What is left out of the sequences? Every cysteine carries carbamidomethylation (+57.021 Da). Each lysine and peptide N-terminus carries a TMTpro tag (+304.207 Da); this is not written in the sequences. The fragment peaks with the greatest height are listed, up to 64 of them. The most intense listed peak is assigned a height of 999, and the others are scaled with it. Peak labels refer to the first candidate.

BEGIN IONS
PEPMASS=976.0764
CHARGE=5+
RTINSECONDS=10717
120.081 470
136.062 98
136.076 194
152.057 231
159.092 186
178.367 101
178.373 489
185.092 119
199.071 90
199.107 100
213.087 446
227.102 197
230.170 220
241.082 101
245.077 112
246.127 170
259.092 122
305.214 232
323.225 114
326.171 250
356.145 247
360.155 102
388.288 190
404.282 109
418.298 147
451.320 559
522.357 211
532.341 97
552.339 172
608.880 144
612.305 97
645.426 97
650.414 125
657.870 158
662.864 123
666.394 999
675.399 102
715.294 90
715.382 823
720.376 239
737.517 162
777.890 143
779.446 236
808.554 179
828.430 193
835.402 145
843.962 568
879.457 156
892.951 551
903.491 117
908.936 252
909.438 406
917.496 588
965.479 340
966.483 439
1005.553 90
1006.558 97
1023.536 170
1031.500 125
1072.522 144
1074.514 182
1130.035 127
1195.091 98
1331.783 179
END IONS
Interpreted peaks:
y1	451.320
y2	522.357
y3	650.414
y6	1005.553
y8^2+	662.864
y9^2+	720.376
y10^2+	777.890
y11^2+	835.402
y12^2+	908.936
y13^2+	965.479
y15^2+	1074.514
y17^2+	1195.091
y23^3+	1031.500
b1	737.517
b2	808.554
b6^2+	657.870
b7^2+	715.382
b9^2+	828.430
b10^2+	892.951
b11^2+	966.483
b13^2+	1072.522
y16-NH3^2+	1130.035
b5-H3PO4^2+	552.339
b6-H3PO4^2+	608.880
b7-H3PO4	1331.783
b7-H3PO4^2+	666.394
b10-H3PO4^2+	843.962
b11-H3PO4^2+	917.496
b13-H3PO4^2+	1023.536
internal DP-CO	185.092
internal PE-CO	199.107
internal DP	213.087
internal PE	227.102
internal EE-H2O	241.082
internal EE	259.092
internal IDP	326.171
internal PEE	356.145
internal FPD	360.155
internal PEEFPD	715.294
Imm-F	120.081
Imm-Y	136.076
whole tag	305.214
y12^2+ 13C	909.438
y6 13C	1006.558
Call: KAPS(ph)EIDPEEFPDLACLQSMIFDDDRYPEEQAK, confident, 99%
Molecular formula: C193[13C]21H331N44[15N]6O72PS2; Monoisotopic mass: 4875.3482 Da; Precursor mass error: -0.5 ppm; Explained intensity: 78%; Protein match: Tetratricopeptide repeat protein 4 (Ttc4, Q8R3H9); Neutral mass: 4875.346 Da

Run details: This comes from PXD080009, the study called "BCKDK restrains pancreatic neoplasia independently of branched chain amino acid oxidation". Source species: Mus musculus. Sample details: material: pancreas tissue; extract: phosphopeptide enrichment (Fe-NTA). Proteins were cut into peptides with trypsin. Tandem mass spectra were obtained on Orbitrap Fusion Lumos by means of HCD fragmentation.